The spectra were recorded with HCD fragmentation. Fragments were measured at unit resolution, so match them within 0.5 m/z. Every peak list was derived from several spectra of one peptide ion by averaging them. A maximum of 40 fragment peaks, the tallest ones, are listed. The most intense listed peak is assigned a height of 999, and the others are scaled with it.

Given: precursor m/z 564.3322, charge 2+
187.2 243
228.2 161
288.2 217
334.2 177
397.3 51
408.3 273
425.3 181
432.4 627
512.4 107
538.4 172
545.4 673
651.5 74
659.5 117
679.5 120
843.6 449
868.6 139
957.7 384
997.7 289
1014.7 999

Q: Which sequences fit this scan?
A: LGNANILVWK
Assignment confidence: 99%

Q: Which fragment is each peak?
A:
y(3)	432.4
y(4)	545.4
y(7)	843.6
y(8)	957.7
y(9)	1014.7
y(9)-17	997.7
b(7)-17	679.5

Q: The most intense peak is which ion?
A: The identity of the m/z 1014.7 peak is y(9): the last 9 residues (GNANILVWK), charge 1+.

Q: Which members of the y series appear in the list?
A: y3, y4, y7, y8 and y9.

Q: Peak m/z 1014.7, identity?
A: m/z 1014.7 is y(9): the last 9 residues (GNANILVWK), charge 1+.